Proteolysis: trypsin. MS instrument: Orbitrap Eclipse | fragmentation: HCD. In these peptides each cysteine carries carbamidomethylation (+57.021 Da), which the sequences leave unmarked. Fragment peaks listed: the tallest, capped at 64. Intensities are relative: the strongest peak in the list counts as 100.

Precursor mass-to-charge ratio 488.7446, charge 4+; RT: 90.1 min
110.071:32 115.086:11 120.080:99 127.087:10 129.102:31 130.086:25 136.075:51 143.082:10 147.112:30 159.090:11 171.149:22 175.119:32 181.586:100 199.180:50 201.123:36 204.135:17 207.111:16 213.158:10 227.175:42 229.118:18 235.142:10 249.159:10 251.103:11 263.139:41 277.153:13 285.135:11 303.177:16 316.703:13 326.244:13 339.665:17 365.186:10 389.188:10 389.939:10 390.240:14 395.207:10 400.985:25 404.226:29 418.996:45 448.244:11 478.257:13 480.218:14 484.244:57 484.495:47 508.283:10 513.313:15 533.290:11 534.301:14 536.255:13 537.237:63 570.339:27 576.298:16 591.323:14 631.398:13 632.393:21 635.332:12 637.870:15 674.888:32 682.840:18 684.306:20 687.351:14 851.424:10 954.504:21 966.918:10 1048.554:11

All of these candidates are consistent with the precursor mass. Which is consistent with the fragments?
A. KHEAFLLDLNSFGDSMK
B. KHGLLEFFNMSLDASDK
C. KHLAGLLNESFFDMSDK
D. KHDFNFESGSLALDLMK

A, KHEAFLLDLNSFGDSMK.

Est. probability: 0.99
Matched peaks: 110.071 H immonium, 120.080 F immonium, 129.102 y1-H2O, 130.086 y1-NH3, 147.112 y1, 365.186 y3, 395.207 b3, 480.218 y4, 484.244 parent-H2O++++, 484.495 parent-NH3++++, 534.301 b9++, 537.237 y5, 591.323 b10++, 684.306 y6, 954.504 b8